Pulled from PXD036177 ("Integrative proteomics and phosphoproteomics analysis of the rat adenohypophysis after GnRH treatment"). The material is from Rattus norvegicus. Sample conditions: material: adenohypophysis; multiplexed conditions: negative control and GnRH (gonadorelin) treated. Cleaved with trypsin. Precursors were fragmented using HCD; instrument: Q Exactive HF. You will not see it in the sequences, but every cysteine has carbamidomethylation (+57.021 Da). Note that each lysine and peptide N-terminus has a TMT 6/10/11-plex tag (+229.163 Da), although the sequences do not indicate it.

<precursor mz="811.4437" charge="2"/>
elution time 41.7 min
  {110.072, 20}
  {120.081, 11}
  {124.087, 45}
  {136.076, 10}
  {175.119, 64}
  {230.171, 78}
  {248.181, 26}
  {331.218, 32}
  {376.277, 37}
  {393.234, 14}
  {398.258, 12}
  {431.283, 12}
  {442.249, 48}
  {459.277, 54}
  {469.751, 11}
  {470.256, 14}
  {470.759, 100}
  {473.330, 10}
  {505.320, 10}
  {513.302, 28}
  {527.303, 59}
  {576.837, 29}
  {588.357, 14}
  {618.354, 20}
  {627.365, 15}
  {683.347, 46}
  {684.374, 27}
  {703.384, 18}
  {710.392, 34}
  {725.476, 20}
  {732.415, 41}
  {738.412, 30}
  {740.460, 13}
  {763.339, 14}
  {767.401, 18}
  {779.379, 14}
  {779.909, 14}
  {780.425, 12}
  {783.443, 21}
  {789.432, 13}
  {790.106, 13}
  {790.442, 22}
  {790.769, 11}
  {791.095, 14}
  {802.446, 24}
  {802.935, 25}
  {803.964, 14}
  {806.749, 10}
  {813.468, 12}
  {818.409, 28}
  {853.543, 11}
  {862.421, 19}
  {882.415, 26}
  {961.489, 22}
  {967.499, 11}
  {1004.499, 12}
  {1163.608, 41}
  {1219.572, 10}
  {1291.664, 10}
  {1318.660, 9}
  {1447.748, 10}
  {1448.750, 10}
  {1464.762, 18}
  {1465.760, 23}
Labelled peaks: y1 +R (175.119), y11 (1163.608), y12 +Q (1291.664), b1 +T (331.218), b2 +Q (459.277), b4 +PA (627.365), b5 +L (740.460), b6 +L (853.543), b12 (1447.748), b2-NH3 (442.249), a2 (431.283), parent-H2O^2 (802.446), parent-NH3^2 (802.935), imm. F (120.081), intact tag (230.171), b12 M+1 (1448.750)
Peptide: TQPALLSTFSGDR (0.99)
Modifications: only the fixed ones | Molecular formula: C68[13C]4H117N18[15N]O23 | Monoisotopic mass: 1620.8674 Da | Precursor error: +3.3 ppm | Backbone bonds with an ion: 6 of 12 | Source protein: Phosphatidylinositol-glycan-specific phospholipase D (Gpld1, A6KLE5) | Location: 704-716 | Organism: Rattus norvegicus | Stretches of unproven order: P3-A4, S7-D12